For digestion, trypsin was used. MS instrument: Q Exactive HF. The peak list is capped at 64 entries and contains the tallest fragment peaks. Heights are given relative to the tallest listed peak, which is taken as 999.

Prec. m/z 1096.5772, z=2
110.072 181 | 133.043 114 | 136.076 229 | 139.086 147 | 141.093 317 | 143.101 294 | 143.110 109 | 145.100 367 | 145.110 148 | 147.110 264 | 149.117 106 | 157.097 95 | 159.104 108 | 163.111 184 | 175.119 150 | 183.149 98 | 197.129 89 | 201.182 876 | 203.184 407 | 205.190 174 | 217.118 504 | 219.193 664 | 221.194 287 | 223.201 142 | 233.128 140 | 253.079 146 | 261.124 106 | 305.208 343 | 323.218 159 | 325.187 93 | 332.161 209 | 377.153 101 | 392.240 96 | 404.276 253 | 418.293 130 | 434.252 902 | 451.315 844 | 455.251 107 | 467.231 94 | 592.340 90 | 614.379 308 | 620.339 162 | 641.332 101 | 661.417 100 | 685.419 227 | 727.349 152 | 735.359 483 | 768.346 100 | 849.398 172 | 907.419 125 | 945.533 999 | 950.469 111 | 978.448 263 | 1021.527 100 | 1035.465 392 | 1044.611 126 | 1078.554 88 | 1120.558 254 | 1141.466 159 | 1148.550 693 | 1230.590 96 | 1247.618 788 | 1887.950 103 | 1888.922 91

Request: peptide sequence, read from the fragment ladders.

Neutral precursor mass: 2191.140 Da, from m/z 1096.5772 at charge 2+.

y series from the C-terminal end, starting value H2O + H+ (19.018):
y1 451.315: +432.297 = K(+304.21)
y2 614.379: +163.064 = Y
y3 685.419: +71.040 = A
y5 945.533: +260.114 = a gap (could be L/I + M(+15.99), or P + Y, in either order)
y6 1044.611: +99.078 = V
Difference between MH+ and the last y ion: 1147.54 = residues not identified by this step

b series, N-terminal residue first, counted from a proton (1.007):
b1 434.252: +433.245 = E with the terminal +304.21
b2 620.339: +186.087 = W
b3 735.359: +115.020 = D
b4 849.398: +114.039 = N
b5 978.448: +129.050 = E
b6 1035.465: +57.017 = G
b7 1148.550: +113.085 = L/I
b8 1247.618: +99.068 = V

Combined: (itraq8)-EWDNEGLV[gap 260.114]AYK(itraq8). These steps give only the mass of each gap. Any L could be I.

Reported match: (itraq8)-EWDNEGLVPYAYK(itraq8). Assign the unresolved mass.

Gap 260.114 -> PY (260.116)
Whole peptide: calculated 2191.141 Da, measured 2191.140.

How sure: 99%
Fragment annotation: [(451.315, "y1"), (614.379, "y2"), (685.419, "y3"), (945.533, "y5"), (1044.611, "y6"), (434.252, "b1"), (620.339, "b2"), (735.359, "b3"), (849.398, "b4"), (978.448, "b5"), (1035.465, "b6"), (1148.550, "b7"), (1247.618, "b8"), (1230.590, "b8-NH3"), (592.340, "a2"), (1120.558, "a7"), (197.129, "internal VP"), (233.128, "internal PY-CO"), (261.124, "internal PY"), (332.161, "internal PYA"), (136.076, "Imm-Y")]